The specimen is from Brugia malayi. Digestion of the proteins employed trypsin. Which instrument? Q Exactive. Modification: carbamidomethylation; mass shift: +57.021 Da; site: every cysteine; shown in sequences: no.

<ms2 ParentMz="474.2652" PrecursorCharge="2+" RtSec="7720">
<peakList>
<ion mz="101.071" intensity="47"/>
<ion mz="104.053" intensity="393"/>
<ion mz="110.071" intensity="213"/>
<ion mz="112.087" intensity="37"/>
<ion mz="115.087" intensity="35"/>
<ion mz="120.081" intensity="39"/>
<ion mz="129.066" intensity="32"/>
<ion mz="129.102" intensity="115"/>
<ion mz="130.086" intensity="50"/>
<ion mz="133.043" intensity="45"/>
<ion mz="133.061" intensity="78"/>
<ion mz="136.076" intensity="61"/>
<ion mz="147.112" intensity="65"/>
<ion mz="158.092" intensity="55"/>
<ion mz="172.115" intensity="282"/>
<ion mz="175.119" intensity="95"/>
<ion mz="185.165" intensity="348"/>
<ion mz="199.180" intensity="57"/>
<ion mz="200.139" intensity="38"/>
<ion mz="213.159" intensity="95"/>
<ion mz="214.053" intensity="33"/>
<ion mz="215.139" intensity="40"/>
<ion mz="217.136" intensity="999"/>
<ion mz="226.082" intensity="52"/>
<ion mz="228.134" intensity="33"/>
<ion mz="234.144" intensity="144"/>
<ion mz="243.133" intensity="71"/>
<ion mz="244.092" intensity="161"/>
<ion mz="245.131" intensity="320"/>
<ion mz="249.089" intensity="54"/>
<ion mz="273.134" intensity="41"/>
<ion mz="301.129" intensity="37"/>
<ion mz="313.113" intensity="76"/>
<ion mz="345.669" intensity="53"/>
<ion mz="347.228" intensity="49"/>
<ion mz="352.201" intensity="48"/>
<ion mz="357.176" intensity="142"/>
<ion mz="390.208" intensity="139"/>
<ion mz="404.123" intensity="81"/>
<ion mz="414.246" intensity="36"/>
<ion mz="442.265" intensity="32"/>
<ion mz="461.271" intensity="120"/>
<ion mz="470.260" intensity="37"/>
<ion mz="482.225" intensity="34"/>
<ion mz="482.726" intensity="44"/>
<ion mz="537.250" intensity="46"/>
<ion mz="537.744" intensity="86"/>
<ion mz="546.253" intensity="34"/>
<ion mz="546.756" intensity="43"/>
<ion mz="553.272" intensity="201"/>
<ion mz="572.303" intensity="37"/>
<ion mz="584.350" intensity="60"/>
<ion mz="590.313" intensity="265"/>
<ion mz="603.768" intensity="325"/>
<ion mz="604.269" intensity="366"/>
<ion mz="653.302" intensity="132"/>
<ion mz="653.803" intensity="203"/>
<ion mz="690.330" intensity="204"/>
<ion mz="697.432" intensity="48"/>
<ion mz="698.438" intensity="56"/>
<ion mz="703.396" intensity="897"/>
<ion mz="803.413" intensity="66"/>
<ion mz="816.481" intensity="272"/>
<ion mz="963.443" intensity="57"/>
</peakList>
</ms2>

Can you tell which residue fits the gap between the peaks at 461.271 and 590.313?
Difference 129.042, in line with glutamate (E) (residue mass 129.043).

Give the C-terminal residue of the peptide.
Lysine, written K.

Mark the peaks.
217.136 = a2, 703.396 = y6, 104.053 = M immonium, 245.131 = b2, 816.481 = y7, 590.313 = y5, 244.092 = int EN, 234.144 = y2, 357.176 = int IEN, 461.271 = y4, 129.102 = y1-H2O, 243.133 = int IE, 147.112 = y1, 226.082 = int EN-H2O, 130.086 = y1-NH3, 347.228 = y3, 352.201 = y6²⁺, 215.139 = int IE-CO, 200.139 = int NL-CO, 572.303 = y5-H2O, 470.260 = int LIEN, 228.134 = int NL

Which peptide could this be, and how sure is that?
1. MLIENLSK (0.99)
Probable co-eluting peptide: IVDQCIHYGTGR, charge 3, m/z 473.57; its peaks: 175.119 = y1, 213.159 = b2, 390.208 = y4, 553.272 = y5, 690.330 = y6, 803.413 = y7, 963.443 = y8